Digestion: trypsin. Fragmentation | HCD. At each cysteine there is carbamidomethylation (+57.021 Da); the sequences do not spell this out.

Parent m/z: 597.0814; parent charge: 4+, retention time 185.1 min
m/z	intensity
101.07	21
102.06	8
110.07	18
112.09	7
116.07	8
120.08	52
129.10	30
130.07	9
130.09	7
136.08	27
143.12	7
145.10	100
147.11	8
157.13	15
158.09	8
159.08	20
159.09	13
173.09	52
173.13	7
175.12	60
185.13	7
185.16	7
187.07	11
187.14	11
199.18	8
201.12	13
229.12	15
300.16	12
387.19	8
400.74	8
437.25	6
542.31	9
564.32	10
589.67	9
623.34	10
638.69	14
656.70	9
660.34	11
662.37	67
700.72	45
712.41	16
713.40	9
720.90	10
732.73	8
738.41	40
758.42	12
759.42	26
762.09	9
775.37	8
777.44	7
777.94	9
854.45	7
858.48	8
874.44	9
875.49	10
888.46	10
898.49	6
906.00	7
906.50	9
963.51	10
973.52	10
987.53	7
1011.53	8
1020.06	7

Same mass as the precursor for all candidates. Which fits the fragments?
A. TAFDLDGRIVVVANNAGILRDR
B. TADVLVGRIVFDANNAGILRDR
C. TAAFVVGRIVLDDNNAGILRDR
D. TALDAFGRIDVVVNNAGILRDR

D fits best.

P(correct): 99%
Matched peaks:
145.10  a2
662.37  y18³⁺
175.12  y1
173.09  b2
120.08  immonium F
700.72  y19³⁺
738.41  y20³⁺
159.08  internal DA-CO
712.41  y6-NH3
229.12  internal LD
157.13  internal AL-CO
638.69  y17³⁺
201.12  internal LD-CO
300.16  internal ALD
187.07  internal DA
720.90  y13²⁺
875.49  y16-NH3²⁺
564.32  y10²⁺
762.09  y21³⁺
542.31  y4-NH3
777.94  y14²⁺+i
589.67  y16³⁺
1011.53  y9-NH3
158.09  y1-NH3
400.74  y7²⁺
112.09  immonium R-NH3
185.13  internal AL
777.44  y14²⁺